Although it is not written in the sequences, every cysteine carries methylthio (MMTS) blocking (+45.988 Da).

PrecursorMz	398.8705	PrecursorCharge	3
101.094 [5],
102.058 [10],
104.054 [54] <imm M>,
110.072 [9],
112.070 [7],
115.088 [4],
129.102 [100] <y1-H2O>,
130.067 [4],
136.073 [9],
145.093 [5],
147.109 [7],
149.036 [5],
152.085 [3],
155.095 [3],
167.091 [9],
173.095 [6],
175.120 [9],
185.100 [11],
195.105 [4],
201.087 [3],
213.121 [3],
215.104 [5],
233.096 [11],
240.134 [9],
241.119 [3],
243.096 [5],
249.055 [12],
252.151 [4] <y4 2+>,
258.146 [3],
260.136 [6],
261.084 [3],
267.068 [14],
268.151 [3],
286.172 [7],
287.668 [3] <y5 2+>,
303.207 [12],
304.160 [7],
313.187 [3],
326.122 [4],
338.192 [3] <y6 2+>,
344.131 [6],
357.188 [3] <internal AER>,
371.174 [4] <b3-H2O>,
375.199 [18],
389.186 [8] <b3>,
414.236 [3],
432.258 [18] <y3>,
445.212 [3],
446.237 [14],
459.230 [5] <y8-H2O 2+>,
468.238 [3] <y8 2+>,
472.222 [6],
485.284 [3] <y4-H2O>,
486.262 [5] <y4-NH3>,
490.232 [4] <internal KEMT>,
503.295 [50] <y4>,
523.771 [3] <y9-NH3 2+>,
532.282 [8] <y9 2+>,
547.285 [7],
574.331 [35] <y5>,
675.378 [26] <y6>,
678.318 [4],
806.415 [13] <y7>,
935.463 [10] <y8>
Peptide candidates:
- MKEMTAAERK [high]
PTMs: none
Mass error: +0.0 ppm
Measured neutral mass: 1193.590 Da

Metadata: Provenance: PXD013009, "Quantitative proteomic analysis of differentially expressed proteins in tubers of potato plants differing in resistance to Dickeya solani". The sample analysed here came from Solanum tuberosum. Conditions of this sample: material: tuber tissue. Peptides were generated by digestion with trypsin. Tandem mass spectra were obtained on Q Exactive.